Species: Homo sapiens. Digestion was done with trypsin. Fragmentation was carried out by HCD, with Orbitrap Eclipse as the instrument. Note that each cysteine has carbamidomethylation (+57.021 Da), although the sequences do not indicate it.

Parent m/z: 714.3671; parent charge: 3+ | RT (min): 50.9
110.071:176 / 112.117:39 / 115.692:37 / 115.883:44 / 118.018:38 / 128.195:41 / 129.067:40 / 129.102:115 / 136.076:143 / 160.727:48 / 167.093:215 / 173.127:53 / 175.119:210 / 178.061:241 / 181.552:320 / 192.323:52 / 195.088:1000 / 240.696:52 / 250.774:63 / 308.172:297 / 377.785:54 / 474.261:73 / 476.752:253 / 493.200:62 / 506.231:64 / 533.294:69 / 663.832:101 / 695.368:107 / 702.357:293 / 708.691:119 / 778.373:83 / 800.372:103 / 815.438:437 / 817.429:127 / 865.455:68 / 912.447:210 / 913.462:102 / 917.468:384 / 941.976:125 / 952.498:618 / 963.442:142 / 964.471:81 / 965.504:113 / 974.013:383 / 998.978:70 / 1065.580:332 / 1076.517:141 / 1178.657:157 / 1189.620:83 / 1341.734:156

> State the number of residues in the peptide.
It has 18 residues.

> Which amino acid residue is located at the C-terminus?
It is arginine (R).

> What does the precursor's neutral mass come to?
Computed: 2140.079 Da. Method: (m/z − 1.00728) × 3.

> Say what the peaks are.
ion	m/z
imm(H)	110.07
imm(Y)	136.08
a2	167.09
y1	175.12
b2	195.09
b3	308.17
y4	474.26
y8²⁺	476.75
y9²⁺	533.29
b11²⁺	663.83
y6	702.36
precursor-NH3³⁺	708.69
b7	800.37
y7	815.44
y15²⁺	917.47
y8	952.50
b8	963.44
y16-NH3²⁺	965.50
y16²⁺	974.01
y9	1065.58
b9	1076.52
y10	1178.66
y11	1341.73

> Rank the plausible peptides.
GHLSNYQYLLHLNNLADR
Probability correct: 99%
Runners-up: none in contention

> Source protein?
Protein FAN (NSMAF, Q92636), residues 308 to 325.

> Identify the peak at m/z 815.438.
m/z 815.438 = y7; the last 7 residues (LNNLADR), charge 1+.

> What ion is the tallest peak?
mz=195.088; ion=b2; description=the first 2 residues (GH), charge 1+